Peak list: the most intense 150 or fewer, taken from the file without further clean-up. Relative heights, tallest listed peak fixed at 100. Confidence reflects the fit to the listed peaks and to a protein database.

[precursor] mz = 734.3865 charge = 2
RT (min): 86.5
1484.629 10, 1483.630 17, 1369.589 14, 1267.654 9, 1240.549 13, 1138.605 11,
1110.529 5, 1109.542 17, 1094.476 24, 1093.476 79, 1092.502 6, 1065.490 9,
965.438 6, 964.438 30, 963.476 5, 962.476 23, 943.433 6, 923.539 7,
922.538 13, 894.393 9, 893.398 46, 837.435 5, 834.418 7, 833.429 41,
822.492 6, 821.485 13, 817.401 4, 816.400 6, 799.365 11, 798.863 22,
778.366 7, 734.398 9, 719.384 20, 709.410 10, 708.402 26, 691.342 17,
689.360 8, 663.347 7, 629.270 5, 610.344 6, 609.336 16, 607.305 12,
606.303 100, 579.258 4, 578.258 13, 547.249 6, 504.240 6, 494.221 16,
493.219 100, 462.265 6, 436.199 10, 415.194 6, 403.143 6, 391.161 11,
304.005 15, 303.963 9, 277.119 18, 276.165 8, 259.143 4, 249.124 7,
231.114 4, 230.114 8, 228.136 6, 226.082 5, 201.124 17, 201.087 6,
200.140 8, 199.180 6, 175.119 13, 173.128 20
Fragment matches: 708.402 is y6, 173.128 is a2, 201.124 is b2, 609.336 is y5, 175.119 is y1, 922.538 is y8, 821.485 is y7, 1138.605 is y10, 709.410 is y6 iso1, 1267.654 is y11, 923.539 is y8 iso1, 822.492 is y7 iso1, 462.265 is y4, 610.344 is y5 iso1, 629.270 is b6-H2O
Best hit: SLEDTTIVFSSLR [0.99]
Modified residues: none
Elemental formula: C64H106N16O23
Calculated monoisotopic mass: 1466.7617 Da
Precursor error: -2.2 ppm
Protein match: Nectin 1b (nectin1b, B0JYH6)
Protein's organism: Danio rerio
Measured neutral mass: 1466.758 Da
Cleavage: one end was not made by the enzyme

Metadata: Biological source: Danio rerio. Recorded for this sample: material: photoreceptor outer segments (retina); genotype: bbs1 knockout; time: adult, 5 months; extract: sucrose gradient enriched outer segments. The protease used was trypsin. The instrument was Q Exactive HF, and the fragmentation method was HCD.